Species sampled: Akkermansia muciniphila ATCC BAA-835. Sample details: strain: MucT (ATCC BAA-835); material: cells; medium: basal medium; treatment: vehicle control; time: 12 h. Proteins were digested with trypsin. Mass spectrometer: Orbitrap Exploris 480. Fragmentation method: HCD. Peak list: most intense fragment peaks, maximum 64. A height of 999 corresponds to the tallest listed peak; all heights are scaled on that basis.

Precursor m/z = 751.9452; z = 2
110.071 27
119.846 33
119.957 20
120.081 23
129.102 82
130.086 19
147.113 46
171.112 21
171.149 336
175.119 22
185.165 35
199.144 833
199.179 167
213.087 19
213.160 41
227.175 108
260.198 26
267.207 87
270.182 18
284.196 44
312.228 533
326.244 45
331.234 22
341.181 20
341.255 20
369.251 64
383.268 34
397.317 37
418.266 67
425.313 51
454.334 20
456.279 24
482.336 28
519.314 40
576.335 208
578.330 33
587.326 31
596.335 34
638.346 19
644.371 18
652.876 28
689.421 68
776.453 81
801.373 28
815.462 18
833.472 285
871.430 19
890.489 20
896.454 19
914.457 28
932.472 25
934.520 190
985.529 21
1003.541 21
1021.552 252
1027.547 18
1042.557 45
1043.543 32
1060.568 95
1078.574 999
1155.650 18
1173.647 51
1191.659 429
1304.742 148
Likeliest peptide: VVILGSTGSIGTSALK
Confidence: 99%
Other possibilities: none found
Calculated monoisotopic mass: 1501.8716 Da | Error: +2.9 ppm | Matched intensity: 88% | Cleavages seen: 14 of 15 | From protein: 1-deoxy-D-xylulose 5-phosphate reductoisomerase (dxr, B2UMJ9) | Organism: Akkermansia muciniphila | Order not fixed by the main ion series: none
Marked peaks:
y12: 1078.574
b2: 199.144
b3: 312.228
y13: 1191.659
a2: 171.149
y9: 833.472
y11: 1021.552
y6: 576.335
y10: 934.520
IL-CO internal: 199.179
y14: 1304.742
IL internal: 227.175
y12-H2O: 1060.568
y1-H2O: 129.102
y8: 776.453
y7: 689.421
y4: 418.266
b4: 425.313
y13-H2O: 1173.647
y1: 147.113
VIL internal: 326.244
ILG internal: 284.196
VI internal: 213.160
y5: 519.314
a4: 397.317
VI-CO internal: 185.165
VILG internal: 383.268
y13^2: 596.335
y13-H2O^2: 587.326
b5: 482.336
y14^2: 652.876
y2: 260.198
y3: 331.234
LG internal: 171.112
y11-H2O: 1003.541
y1-NH3: 130.086
y9-H2O: 815.462